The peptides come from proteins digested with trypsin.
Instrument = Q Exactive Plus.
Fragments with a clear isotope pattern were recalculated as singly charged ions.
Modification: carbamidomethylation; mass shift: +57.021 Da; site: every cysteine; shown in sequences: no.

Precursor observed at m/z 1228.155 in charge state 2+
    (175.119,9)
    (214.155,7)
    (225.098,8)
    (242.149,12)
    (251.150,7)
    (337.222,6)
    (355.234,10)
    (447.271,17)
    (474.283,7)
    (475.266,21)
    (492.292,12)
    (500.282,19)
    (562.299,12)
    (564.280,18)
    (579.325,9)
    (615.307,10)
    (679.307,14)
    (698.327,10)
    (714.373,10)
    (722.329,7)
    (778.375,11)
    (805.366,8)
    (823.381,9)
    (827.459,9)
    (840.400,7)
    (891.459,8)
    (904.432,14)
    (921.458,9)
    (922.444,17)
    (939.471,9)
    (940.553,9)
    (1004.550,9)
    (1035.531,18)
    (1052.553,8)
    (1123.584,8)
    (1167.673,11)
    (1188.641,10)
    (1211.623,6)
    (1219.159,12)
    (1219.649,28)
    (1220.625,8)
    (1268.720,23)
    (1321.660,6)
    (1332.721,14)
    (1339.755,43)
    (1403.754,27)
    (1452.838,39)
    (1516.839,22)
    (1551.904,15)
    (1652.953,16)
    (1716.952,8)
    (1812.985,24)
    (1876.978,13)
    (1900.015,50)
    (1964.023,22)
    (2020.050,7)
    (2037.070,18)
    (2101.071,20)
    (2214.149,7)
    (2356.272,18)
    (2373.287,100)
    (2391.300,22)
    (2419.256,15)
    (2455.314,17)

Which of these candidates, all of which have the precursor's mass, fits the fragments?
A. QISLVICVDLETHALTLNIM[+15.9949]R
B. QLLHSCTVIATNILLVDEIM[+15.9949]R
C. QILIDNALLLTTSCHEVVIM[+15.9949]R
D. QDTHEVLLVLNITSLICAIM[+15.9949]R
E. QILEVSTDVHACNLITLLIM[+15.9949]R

Pick B, QLLHSCTVIATNILLVDEIM[+15.9949]R. Match counts for b and y ions: 4 for A, 23 for B, 5 for C, 3 for D and 5 for E.

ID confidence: almost certain
Assigned peaks: 175.12 (y1), 564.28 (y4), 679.31 (y5), 778.38 (y6), 891.46 (y7), 1004.55 (y8), 1332.72 (y11), 1403.75 (y12), 1516.84 (y13), 1716.95 (y15), 1876.98 (y16), 1964.02 (y17), 2101.07 (y18), 2214.15 (y19), 242.15 (b2), 355.23 (b3), 492.29 (b4), 579.33 (b5), 840.40 (b7), 939.47 (b8), 1052.55 (b9), 1123.58 (b10), 562.30 (b10^2), 500.28 (y4-CH4SO), 615.31 (y5-CH4SO), 714.37 (y6-CH4SO), 827.46 (y7-CH4SO), 1167.67 (y10-CH4SO), 1268.72 (y11-CH4SO), 1339.76 (y12-CH4SO), 1452.84 (y13-CH4SO), 1551.90 (y14-CH4SO), 1652.95 (y15-CH4SO), 1812.99 (y16-CH4SO), 1900.02 (y17-CH4SO), 2037.07 (y18-CH4SO), 337.22 (b3-H2O), 474.28 (b4-H2O), 475.27 (b4-NH3), 722.33 (b6-NH3), 823.38 (b7-NH3), 921.46 (b8-H2O), 922.44 (b8-NH3), 1035.53 (b9-NH3), 1321.66 (b12-NH3), 214.16 (a2), 1219.16 (precursor-H2O^2), 1219.65 (precursor-NH3^2), 2455.31 (precursor), 225.10 (HS internal), 251.15 (LH internal)